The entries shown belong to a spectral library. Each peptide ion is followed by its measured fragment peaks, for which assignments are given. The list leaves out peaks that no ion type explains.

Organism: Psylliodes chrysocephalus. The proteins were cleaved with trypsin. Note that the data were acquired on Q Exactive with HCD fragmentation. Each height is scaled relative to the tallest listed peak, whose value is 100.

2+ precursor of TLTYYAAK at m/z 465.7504
74.061 8 a1
84.081 2 immonium K-17
86.097 11 immonium L/I
129.102 4 y1-18
130.086 2 y1-17
136.076 3 immonium Y
147.113 5 y1
187.144 100 a2
215.139 18 b2
218.150 6 y2
235.108 2 internal-YA
237.123 5 internal-TY-28
265.119 5 internal-TY
289.187 8 y3
398.171 2 internal-YYA
406.221 2 y7-18(2+)
428.182 5 internal-TYY
452.249 9 y4
456.746 3 precursor-18(2+)
499.216 3 internal-TYYA
615.314 6 y5
716.361 24 y6
Assignment confidence: 0.99

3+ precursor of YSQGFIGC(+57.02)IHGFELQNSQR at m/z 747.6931
175.119 18 y1
216.098 13 internal-SQ
223.108 34 a2
251.102 22 b2
361.151 22 b3-18
608.297 32 y10(2+)
745.393 18 y6
773.365 90 y13(2+)
829.907 56 y14(2+)
874.438 13 y7
903.444 28 y15(2+)
931.954 100 y16(2+)
987.469 35 y17-17(2+)
1039.499 26 y18(2+)
1078.529 62 y9
1215.588 29 y10
Assignment confidence: 0.90